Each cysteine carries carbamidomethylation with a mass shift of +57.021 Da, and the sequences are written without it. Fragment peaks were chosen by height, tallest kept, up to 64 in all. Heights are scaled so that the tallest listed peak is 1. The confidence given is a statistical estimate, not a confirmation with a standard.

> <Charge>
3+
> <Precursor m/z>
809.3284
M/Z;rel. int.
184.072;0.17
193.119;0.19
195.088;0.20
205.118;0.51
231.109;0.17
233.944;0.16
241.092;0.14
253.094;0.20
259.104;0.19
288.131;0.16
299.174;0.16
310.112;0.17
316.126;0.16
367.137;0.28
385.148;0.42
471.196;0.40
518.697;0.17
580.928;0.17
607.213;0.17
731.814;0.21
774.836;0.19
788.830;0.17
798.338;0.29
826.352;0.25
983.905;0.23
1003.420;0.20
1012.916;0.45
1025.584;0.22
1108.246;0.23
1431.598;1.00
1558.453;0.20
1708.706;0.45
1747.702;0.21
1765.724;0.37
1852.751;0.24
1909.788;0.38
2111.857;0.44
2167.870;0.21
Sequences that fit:
* GGGSGSGGGSGGGYGGGSGSRGGSGGSHGGGSG [very likely]
PTMs: none | Calculated monoisotopic mass: 2424.9623 Da | Source protein: Keratin, type I cytoskeletal 9 (KRT9, P35527) | Residues: 559-591 | Organism: Homo sapiens | Specificity: one end was not made by the enzyme | Order not fixed by the main ion series: G1-S4, S6-G7, G13-Y14, G15-S27, H28-G33
Fragment annotation:
* 195.088 = internal HG
* 231.109 = a4
* 241.092 = b4-H2O
* 259.104 = b4
* 288.131 = a5
* 316.126 = b5
* 385.148 = b6-H2O
* 471.196 = y6
* 788.830 = y20-H2O++
* 826.352 = y21++
* 983.905 = y26++
* 1003.420 = y27-H2O++
* 1431.598 = y19
* 1708.706 = y22
* 1747.702 = y23-H2O
* 1765.724 = y23
* 1852.751 = y24
* 1909.788 = y25
* 2167.870 = y29

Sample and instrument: Species of origin: Caenorhabditis elegans. The proteins underwent chymotrypsin digestion.